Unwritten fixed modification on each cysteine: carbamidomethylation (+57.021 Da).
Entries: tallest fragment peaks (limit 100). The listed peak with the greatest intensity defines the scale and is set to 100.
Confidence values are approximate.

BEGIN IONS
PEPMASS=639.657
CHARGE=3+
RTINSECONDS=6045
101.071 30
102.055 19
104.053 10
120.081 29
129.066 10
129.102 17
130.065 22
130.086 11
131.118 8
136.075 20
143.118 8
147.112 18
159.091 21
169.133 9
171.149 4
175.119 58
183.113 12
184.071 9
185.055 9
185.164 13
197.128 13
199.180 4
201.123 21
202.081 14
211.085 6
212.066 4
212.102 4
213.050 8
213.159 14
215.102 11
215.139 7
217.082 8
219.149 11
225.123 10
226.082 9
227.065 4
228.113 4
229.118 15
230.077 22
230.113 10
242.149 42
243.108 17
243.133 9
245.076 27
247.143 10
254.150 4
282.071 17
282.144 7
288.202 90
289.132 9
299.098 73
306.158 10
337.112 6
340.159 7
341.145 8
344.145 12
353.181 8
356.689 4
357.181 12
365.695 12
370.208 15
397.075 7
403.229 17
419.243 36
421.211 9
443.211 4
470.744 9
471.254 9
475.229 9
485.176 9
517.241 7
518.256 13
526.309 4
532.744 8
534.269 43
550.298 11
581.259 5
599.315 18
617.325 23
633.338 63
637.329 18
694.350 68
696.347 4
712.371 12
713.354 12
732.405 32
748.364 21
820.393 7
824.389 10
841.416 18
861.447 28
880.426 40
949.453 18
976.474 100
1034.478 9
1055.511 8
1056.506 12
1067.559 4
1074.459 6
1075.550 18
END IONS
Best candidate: LQQTQNQVDEVVDIMR isolated at M+1 (fairly confident, 90%)
Mods: none
Calculated mass: 1914.9469 Da
Precursor neutral mass: 1915.949 Da (M+1 peak)
Order taken from the database: L1-Q2
Ion assignments: 175.119 [y1] | 306.158 [y2] | 419.243 [y3] | 534.269 [y4] | 633.338 [y5] | 732.405 [y6] | 861.447 [y7] | 976.474 [y8] | 1075.550 [y9] | 242.149 [b2] | 370.208 [b3] | 471.254 [b4] | 599.315 [b5] | 713.354 [b6] | 841.416 [b7] | 1055.511 [b9] | 289.132 [y2-NH3] | 517.241 [y4-NH3] | 225.123 [b2-NH3] | 353.181 [b3-NH3] | 824.389 [b7-NH3] | 344.145 [int. VDE] | 443.211 [int. VDEV] | 101.071 [immonium Q] | 102.055 [immonium E] | 104.053 [immonium M] | 1056.506 [b9 M+1]

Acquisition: In terms of species, the sample is from Homo sapiens. Experimental condition: method: strong cation exchange fractionation; extract: strong cation exchange peptide fraction; fraction: SCX fraction 3. Proteolysis: trypsin. The data were collected using HCD fragmentation.